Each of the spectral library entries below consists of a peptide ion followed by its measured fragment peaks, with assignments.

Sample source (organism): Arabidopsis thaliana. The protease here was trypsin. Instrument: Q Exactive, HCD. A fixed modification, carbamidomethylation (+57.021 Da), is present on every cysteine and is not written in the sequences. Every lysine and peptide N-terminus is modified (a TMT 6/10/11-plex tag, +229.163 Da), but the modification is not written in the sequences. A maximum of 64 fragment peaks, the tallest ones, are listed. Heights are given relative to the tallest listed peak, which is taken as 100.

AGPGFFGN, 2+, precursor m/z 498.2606
103.054	1	?
133.061	49	y1
133.071	2	?
133.077	1	?
145.061	2	?
172.072	2	y2-H2O
173.055	46	y2-NH3
173.072	1	?
173.446	1	?
177.102	4	GF-CO internal
190.082	30	y2
205.097	7	GF internal
230.170	10	whole tag
267.148	2	?
273.212	5	a1
301.207	16	b1
320.123	2	y3-NH3
330.233	2	a2
331.174	1	?
337.150	5	y3
358.228	19	b2
455.280	2	b3
484.308	7	a4
511.303	3	?
512.302	68	b4
529.329	1	?
615.379	1	?
630.374	4	?
631.376	100	a5
631.561	1	?
658.370	5	?
659.371	96	b5
659.484	1	?
762.443	1	?
778.445	25	a6
806.440	16	b6
835.470	2	a7
863.462	10	b7
Certainty: 0.99

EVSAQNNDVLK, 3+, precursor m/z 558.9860
110.070	4	?
143.081	5	?
173.450	6	?
175.118	7	?
212.066	4	?
212.103	7	?
226.118	6	?
229.092	3	NN internal
230.076	3	ND internal
230.170	24	whole tag
240.097	4	?
248.180	11	?
299.673	5	?
310.066	3	?
317.194	4	?
327.092	4	?
344.119	5	NND internal
350.731	4	?
359.211	12	b1
375.273	3	?
376.275	70	y1
402.529	3	?
430.211	4	?
430.286	4	a2
438.125	3	?
439.541	4	?
458.281	21	b2
466.701	3	?
488.354	4	?
489.359	100	y2
527.305	14	b3-H2O
532.254	6	?
535.751	5	?
544.269	3	?
545.314	35	b3
546.248	6	?
546.333	8	?
546.752	7	?
588.351	4	?
588.434	24	y3
598.337	9	b4-H2O
603.394	8	?
616.349	42	b4
630.331	6	?
633.378	9	?
700.455	19	?
703.457	15	y4
716.417	7	a5
744.409	36	b5
760.375	6	?
760.875	8	?
761.389	7	?
774.360	3	?
817.500	4	y5
858.450	10	b6
914.508	3	y6-NH3
959.529	5	?
960.550	6	?
961.550	9	?
963.558	4	?
964.562	4	?
1070.489	7	b8-NH3
1087.524	11	b8
1088.510	6	?
Certainty: 0.99